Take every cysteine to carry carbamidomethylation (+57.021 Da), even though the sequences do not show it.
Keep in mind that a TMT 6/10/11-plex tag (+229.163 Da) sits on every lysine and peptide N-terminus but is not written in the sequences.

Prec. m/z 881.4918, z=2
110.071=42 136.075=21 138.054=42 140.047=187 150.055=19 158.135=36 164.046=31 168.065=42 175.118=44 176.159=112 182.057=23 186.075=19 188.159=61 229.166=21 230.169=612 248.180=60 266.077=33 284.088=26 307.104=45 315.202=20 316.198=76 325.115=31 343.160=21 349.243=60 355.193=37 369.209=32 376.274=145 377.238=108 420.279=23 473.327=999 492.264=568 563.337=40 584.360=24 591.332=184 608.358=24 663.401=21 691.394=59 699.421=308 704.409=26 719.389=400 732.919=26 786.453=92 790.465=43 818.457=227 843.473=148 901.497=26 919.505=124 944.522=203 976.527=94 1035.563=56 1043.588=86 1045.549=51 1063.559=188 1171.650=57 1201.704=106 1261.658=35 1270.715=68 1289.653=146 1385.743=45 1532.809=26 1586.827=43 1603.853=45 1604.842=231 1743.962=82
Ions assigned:
376.274  y1
473.327  y2
699.421  y4
786.453  y5
843.473  y6
944.522  y7
1043.588  y8
1171.650  y9
1270.715  y10
1385.743  y11
377.238  b1
492.264  b2
591.332  b3
719.389  b4
818.457  b5
919.505  b6
976.527  b7
1063.559  b8
1289.653  b10
584.360  y3-H2O
901.497  b6-H2O
1045.549  b8-H2O
349.243  a1
563.337  a3
691.394  a4
790.465  a5
1035.563  a8
1261.658  a10
343.160  internal DVQ
230.169  tag ion
Putative peptide: FDVQVTGSPEPK
Confidence: firm, 99%
Not ruled out: n/a
Calculated monoisotopic mass: 1760.9714 Da
Error: -1.4 ppm
Share of listed intensity explained: 75%
Cleavages seen: 10 of 11
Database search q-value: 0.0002
Protein: Ig-like domain-containing protein (NEMVEDRAFT_v1g81070, A7RGM2)
Observed mass: 1760.969 Da
Residues the ladder does not order: P9-E10

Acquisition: Species: Nematostella vectensis. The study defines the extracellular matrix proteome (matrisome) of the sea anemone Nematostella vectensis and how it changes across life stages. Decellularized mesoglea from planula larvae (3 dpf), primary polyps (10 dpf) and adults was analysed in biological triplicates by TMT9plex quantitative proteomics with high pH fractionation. Sample conditions: material: decellularized mesoglea (extracellular matrix). The protease used was trypsin. The measurements were made on Q Exactive.